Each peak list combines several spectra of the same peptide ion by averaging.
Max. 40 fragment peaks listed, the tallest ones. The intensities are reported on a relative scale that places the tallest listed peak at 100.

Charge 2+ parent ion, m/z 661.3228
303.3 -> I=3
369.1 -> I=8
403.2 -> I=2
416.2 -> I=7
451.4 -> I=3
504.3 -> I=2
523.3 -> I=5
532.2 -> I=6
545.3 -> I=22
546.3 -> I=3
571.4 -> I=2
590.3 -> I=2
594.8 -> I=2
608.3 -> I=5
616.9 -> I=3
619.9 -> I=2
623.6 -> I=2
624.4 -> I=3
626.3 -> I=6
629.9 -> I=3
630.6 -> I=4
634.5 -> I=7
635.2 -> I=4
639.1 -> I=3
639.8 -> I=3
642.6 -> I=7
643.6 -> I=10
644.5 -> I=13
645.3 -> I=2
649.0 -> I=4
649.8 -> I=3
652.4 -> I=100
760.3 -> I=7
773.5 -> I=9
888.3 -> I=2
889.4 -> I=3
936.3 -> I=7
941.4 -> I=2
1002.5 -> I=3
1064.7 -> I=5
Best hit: QEQYEVEIQR (almost certain)
PTMs: none
Molecular formula: C56H88N16O21
Monoisotopic mass: 1320.6310 Da
Bonds covered: 6 of 9
Protein match: GRIP domain-containing protein C119.12 (SPBC119.12, O42903)
Taxon: Schizosaccharomyces pombe
Fragment ions: precursor-H2O 2+ at 652.4, y4 at 545.3, y5 at 644.5, y6 at 773.5, b3-NH3 at 369.1, b6-NH3 at 760.3, y3 at 416.2, b4-NH3 at 532.2, y8 at 1064.7, y4 isotope at 546.3, y2 at 303.3, b8-NH3 at 1002.5, b7-NH3 at 889.4, b7-H2O at 888.3

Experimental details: The sample comes from Schizosaccharomyces pombe. Note that fragmentation was by CID. Expect fragment mass errors of up to 0.5 m/z.